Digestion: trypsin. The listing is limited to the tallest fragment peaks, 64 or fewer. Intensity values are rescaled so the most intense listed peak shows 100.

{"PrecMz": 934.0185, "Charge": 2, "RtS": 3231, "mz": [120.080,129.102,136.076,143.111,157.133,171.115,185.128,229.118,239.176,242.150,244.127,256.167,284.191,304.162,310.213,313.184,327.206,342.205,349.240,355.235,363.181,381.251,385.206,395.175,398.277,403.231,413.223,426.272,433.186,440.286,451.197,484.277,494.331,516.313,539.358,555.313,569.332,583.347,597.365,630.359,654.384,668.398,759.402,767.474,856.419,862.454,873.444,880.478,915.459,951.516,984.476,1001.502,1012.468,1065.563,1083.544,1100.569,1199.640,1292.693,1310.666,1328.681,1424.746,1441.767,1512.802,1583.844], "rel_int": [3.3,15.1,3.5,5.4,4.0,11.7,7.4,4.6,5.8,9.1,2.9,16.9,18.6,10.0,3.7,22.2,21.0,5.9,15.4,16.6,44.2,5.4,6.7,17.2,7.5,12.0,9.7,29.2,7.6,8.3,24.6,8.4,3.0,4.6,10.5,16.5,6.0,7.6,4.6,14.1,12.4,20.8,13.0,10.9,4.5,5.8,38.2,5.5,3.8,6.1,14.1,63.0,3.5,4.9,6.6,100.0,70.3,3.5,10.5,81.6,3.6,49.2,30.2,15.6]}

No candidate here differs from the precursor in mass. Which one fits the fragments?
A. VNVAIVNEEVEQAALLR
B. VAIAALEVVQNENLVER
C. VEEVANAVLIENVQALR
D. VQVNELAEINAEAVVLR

The answer is B.

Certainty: 0.99
What each peak is: 304.16 [y2 +ER] | 403.23 [y3 +V] | 516.31 [y4 +L] | 630.36 [y5 +N] | 759.40 [y6 +E] | 873.44 [y7 +N] | 1001.50 [y8 +Q] | 1100.57 [y9 +V] | 1199.64 [y10 +V] | 1328.68 [y11 +E] | 1441.77 [y12 +L] | 1512.80 [y13 +A] | 1583.84 [y14 +A] | 171.12 [b2 +VA] | 355.24 [b4 +IA] | 426.27 [b5 +A] | 539.36 [b6 +L] | 668.40 [b7 +E] | 767.47 [b8 +V] | 856.42 [y7-17] | 984.48 [y8-17] | 1083.54 [y9-17] | 1310.67 [y11-18] | 1424.75 [y12-17] | 398.28 [a5] | 157.13 [internal AI-28] | 185.13 [internal AI] | 229.12 [internal EV] | 256.17 [internal AIA] | 327.21 [internal VVQ] | 342.21 [internal LEV] | 385.21 [internal AALE]